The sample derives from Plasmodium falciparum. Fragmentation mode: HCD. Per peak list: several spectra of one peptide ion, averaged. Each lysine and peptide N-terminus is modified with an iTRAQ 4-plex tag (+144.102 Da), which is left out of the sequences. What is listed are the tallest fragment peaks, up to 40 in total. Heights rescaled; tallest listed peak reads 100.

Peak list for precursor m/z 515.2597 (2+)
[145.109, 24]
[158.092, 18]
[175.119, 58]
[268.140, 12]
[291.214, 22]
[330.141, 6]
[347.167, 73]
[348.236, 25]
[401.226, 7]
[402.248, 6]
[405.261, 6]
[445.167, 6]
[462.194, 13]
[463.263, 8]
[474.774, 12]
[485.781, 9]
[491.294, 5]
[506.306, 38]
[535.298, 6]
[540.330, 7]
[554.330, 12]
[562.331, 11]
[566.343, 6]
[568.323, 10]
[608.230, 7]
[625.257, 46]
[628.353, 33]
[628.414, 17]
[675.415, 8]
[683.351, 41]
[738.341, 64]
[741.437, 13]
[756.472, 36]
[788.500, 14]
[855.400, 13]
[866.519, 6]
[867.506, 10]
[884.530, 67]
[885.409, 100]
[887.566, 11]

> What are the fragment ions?
- 175.119: y1
- 347.167: y3
- 462.194: y4
- 625.257: y5
- 738.341: y6
- 405.261: b2
- 568.323: b3
- 683.351: b4
- 855.400: b6
- 158.092: y1-NH3
- 330.141: y3-NH3
- 445.167: y4-NH3
- 608.230: y5-NH3
- 540.330: a3
- 145.109: tag ion

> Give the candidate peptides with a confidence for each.
1) FLYDGDR	99%